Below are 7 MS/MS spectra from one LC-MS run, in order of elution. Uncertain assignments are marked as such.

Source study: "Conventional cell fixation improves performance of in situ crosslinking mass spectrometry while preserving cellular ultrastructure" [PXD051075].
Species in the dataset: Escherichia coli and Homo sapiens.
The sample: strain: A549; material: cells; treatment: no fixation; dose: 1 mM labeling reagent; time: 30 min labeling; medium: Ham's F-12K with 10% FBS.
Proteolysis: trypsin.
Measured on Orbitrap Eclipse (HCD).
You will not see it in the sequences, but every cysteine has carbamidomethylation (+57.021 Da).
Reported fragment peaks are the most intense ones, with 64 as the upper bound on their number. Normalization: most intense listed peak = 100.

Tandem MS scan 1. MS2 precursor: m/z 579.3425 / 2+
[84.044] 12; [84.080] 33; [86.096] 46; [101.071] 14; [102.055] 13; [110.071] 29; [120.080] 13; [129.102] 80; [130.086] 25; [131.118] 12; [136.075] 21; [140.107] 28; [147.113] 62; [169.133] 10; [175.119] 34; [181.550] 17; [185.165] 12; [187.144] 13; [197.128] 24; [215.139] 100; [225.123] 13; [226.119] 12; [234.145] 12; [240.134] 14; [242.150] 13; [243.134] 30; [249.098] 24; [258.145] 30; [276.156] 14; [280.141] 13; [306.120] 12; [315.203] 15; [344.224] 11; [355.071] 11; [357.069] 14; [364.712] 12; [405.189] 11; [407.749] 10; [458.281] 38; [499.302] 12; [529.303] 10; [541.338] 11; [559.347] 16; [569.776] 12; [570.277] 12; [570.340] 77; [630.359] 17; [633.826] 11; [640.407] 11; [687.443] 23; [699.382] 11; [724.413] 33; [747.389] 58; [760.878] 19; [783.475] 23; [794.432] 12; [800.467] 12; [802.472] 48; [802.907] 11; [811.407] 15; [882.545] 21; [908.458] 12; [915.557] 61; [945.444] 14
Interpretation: EILDKK(+56.03)VEK
Certainty: 0.90
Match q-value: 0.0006
Marked peaks: 147.113 is y1 +K | 276.156 is y2 +E | 559.347 is y4 +K(+56.03)V | 687.443 is y5 +K | 344.224 is y5++ | 802.472 is y6 +D | 915.557 is y7 +L | 458.281 is y7++ | 243.134 is b2 +EI | 783.475 is b6 | 882.545 is b7 +V | 129.102 is y1-H2O | 130.086 is y1-NH3 | 258.145 is y2-H2O | 541.338 is y4-H2O | 225.123 is b2-H2O | 102.055 is a1 | 215.139 is a2 | 570.340 is precursor-H2O++ | 84.044 is imm E-H2O | 84.080 is imm K-NH3 | 86.096 is imm L/I

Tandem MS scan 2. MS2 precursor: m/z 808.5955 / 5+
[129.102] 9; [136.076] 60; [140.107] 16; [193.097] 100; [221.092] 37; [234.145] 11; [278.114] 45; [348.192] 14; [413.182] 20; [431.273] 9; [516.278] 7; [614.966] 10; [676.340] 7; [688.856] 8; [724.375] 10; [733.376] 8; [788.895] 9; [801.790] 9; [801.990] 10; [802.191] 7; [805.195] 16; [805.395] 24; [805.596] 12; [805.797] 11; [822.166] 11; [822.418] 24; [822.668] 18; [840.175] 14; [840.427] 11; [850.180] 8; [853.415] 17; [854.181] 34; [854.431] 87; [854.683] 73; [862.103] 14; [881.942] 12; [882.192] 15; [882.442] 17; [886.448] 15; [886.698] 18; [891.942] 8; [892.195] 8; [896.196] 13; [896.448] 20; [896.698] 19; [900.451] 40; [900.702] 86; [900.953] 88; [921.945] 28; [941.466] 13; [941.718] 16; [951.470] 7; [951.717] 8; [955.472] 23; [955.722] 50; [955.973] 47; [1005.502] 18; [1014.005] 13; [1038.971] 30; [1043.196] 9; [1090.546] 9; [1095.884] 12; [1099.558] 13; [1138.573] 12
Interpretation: GYGYGQGAGTLSTDKGESLGIK(+56.03)HEEAPGHRPTTNPNASK
Certainty: 0.35
Marked peaks: 234.145 is y2 +SK | 516.278 is y5 +PNA | 688.856 is y13++ | 724.375 is y14++ +A | 788.895 is y15++ +E | 853.415 is y16++ +E | 614.966 is y17+++ +H | 1014.005 is y18++ +K(+56.03) | 676.340 is y18+++ | 1005.502 is y28+++ | 1043.196 is y29+++ +L | 1095.884 is y31+++ +GT | 1138.573 is y33+++ +GA | 221.092 is b2 +GY | 278.114 is b3 +G | 129.102 is y1-H2O | 193.097 is a2 | 805.195 is precursor-NH3^5 | 136.076 is imm Y | 805.395 is precursor-NH3^5 iso1 | 805.596 is precursor-NH3^5 iso2 | 805.797 is precursor-NH3^5 iso3

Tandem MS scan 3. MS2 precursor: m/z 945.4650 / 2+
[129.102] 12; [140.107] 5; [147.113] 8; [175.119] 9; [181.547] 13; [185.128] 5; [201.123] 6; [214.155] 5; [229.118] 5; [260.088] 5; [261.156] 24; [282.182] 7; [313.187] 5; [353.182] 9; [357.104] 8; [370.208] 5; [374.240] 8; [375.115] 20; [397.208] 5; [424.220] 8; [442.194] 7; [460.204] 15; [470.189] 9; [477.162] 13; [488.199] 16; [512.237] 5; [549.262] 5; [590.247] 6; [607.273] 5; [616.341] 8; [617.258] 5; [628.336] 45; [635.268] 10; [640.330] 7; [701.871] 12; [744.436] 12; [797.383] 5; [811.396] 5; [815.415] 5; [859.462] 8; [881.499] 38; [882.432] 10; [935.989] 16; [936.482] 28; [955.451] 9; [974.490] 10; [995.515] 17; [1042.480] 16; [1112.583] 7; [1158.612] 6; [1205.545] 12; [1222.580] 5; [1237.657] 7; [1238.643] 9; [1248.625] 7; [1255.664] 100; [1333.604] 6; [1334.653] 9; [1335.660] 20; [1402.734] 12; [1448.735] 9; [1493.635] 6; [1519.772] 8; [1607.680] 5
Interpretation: SGDDLFPK(+56.03)DDKGNAIGGK
Certainty: 0.90
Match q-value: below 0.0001 | From protein: Aldo-keto reductase family 1 member B10 (AKR1B10, O60218) | Organism: Homo sapiens
Marked peaks: 147.113 is y1 +K | 261.156 is y3 +GG | 374.240 is y4 +I | 616.341 is y7 +GNA | 744.436 is y8 +K | 859.462 is y9 +D | 974.490 is y10 +D | 1158.612 is y11 +K(+56.03) | 1255.664 is y12 +P | 628.336 is y12++ | 1402.734 is y13 +F | 701.871 is y13++ | 260.088 is b3 +SGD | 375.115 is b4 +D | 488.199 is b5 +L | 635.268 is b6 +F | 129.102 is y1-H2O | 1237.657 is y12-H2O | 1238.643 is y12-NH3 | 357.104 is b4-H2O | 470.189 is b5-H2O | 617.258 is b6-H2O | 460.204 is a5 | 607.273 is a6 | 185.128 is int. AI | 201.123 is int. DL-CO | 229.118 is int. DL | 282.182 is int. PK(+56.03) | 397.208 is int. PK(+56.03)D | 512.237 is int. PK(+56.03)DD | 640.330 is int. PK(+56.03)DDK

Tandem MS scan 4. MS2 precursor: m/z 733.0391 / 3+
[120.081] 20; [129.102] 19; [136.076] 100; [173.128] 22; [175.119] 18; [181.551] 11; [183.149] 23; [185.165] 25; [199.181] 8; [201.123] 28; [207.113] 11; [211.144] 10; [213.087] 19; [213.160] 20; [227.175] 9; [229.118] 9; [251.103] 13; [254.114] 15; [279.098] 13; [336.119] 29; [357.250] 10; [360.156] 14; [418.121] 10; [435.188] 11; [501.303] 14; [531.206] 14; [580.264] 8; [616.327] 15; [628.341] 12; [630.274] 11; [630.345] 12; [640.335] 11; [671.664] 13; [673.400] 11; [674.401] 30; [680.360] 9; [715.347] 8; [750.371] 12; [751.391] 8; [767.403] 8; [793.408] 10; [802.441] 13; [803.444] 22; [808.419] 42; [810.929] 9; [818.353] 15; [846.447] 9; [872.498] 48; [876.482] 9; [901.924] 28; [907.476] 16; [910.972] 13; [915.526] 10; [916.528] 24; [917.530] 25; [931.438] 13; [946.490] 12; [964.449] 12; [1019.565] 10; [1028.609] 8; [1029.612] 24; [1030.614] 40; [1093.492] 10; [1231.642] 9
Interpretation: LAPITSDPTEATAVGAVEASFK with a sodium ion in place of a proton (+21.982 Da) (unlocalised)
Certainty: 0.40
Marked peaks: 680.360 is y6 | 751.391 is y7 +A | 808.419 is y8 +G | 750.371 is y15++ | 901.924 is y18++ +TSD | 671.664 is y20+++ +PI | 129.102 is y1-H2O | 120.081 is imm F

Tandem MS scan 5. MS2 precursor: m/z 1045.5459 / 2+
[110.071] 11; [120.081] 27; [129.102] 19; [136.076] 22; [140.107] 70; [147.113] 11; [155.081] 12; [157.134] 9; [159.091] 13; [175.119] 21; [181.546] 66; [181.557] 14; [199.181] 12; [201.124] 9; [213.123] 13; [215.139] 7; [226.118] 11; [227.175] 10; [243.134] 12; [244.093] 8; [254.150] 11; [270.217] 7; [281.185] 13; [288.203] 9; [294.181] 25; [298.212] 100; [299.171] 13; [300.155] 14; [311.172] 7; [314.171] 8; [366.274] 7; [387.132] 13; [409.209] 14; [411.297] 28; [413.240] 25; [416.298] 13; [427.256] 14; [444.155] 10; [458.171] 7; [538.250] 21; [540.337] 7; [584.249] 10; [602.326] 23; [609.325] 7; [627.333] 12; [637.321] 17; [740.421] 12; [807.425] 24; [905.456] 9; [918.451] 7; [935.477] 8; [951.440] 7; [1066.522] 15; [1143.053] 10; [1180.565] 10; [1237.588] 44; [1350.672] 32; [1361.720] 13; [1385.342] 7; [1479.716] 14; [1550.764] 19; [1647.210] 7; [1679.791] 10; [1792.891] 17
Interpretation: LK(+56.03)LEAELGNMQGLVEDFK
Certainty: 0.90
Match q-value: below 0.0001 | From protein: Keratin, type II cytoskeletal 8 (KRT8, P05787) | Organism: Homo sapiens
Marked peaks: 147.113 is y1 +K | 294.181 is y2 +F | 409.209 is y3 +D | 538.250 is y4 +E | 637.321 is y5 +V | 807.425 is y7 +GL | 935.477 is y8 +Q | 1066.522 is y9 +M | 1180.565 is y10 +N | 1237.588 is y11 +G | 1350.672 is y12 +L | 1479.716 is y13 +E | 1550.764 is y14 +A | 1679.791 is y15 +E | 1792.891 is y16 +L | 298.212 is b2 +LK(+56.03) | 411.297 is b3 +L | 540.337 is b4 +E | 740.421 is b6 +AE | 129.102 is y1-H2O | 918.451 is y8-NH3 | 281.185 is b2-NH3 | 270.217 is a2 | 215.139 is int. LE-CO | 243.134 is int. LE | 299.171 is int. QGL | 300.155 is int. ELG | 314.171 is int. LEA | 427.256 is int. K(+56.03)LE | 120.081 is imm F

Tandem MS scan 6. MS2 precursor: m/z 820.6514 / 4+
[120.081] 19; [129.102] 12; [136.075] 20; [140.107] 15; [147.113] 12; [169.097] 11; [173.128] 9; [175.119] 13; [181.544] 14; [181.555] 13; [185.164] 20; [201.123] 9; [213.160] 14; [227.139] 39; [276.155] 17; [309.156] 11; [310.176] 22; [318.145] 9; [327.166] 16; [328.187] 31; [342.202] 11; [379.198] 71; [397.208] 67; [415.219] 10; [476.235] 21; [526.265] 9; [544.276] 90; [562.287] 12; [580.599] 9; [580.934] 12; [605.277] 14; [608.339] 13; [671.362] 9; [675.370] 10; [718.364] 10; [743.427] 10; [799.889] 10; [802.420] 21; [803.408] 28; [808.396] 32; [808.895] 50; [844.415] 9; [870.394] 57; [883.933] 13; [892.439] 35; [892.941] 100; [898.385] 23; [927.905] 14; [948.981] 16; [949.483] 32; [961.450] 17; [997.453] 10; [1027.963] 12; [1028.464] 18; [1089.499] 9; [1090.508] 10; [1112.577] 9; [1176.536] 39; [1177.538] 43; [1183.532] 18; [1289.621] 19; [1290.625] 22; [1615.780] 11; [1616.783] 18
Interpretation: VLELDTLVDNLSIDPSSGDIWVGCHPN(+0.98)GQK
Certainty: 0.75
Other contenders: VLELDTLVDNLSIDPSSGDIWVGCHPNGQ(+0.98)K, 0.15
From protein: Serum paraoxonase/arylesterase 2 (PON2, Q15165) | Organism: Homo sapiens
Marked peaks (top candidate): 147.113 is y1 +K | 544.276 is y5 | 898.385 is y8 +GCH | 997.453 is y9 +V | 1183.532 is y10 +W | 870.394 is y16++ | 580.599 is y16+++ | 927.905 is y17++ +D | 1027.963 is y19++ +SI | 213.160 is b2 +VL | 342.202 is b3 +E | 671.362 is b6 +LDT | 1112.577 is b10 | 129.102 is y1-H2O | 185.164 is a2 | 328.187 is int. LVD | 580.934 is y16+++ iso1 | 1028.464 is y19++ iso1

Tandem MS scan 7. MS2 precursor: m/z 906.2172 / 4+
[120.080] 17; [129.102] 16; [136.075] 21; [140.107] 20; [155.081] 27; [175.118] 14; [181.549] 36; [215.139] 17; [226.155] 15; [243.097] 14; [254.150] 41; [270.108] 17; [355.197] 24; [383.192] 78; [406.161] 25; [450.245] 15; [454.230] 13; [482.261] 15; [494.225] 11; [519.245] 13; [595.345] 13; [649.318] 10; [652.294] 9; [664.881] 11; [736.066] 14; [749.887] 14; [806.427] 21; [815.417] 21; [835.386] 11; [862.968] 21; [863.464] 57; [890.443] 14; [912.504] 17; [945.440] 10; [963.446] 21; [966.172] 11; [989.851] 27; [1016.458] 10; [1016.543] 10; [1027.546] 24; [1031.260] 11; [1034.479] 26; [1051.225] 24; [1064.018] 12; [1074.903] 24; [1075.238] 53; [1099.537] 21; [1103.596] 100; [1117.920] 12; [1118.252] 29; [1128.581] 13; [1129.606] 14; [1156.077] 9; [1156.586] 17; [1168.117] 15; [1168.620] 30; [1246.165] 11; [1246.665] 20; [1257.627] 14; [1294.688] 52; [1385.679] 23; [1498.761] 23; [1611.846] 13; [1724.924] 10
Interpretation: ITFTGEADQAPGVEPGDIVLLLQEK(+56.03)EHEVFQR
Certainty: 0.90
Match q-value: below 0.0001 | From protein: DnaJ homolog subfamily A member 2 (DNAJA2, O60884) | Organism: Homo sapiens
Marked peaks: 175.118 is y1 +R | 450.245 is y3 +FQ | 815.417 is y6 +HEV | 1128.581 is y8 +K(+56.03)E | 1257.627 is y9 +E | 1385.679 is y10 +Q | 1498.761 is y11 +L | 749.887 is y11++ | 1611.846 is y12 +L | 806.427 is y12++ | 1724.924 is y13 +L | 862.968 is y13++ | 912.504 is y14++ +V | 1103.596 is y18++ | 736.066 is y18+++ | 1168.117 is y19++ +E | 1246.165 is y21++ +GV | 1294.688 is y22++ +P | 863.464 is y22+++ | 215.139 is b2 +IT | 649.318 is b6 | 835.386 is b8 +AD | 963.446 is b9 +Q | 1034.479 is b10 +A | 1016.458 is b10-H2O | 155.081 is int. PG | 254.150 is int. PGV | 270.108 is int. PGD | 383.192 is int. PGVE | 482.261 is int. PGDIV | 595.345 is int. PGDIVL | 120.080 is imm F | 1168.620 is y19++ iso1 | 1246.665 is y21++ iso1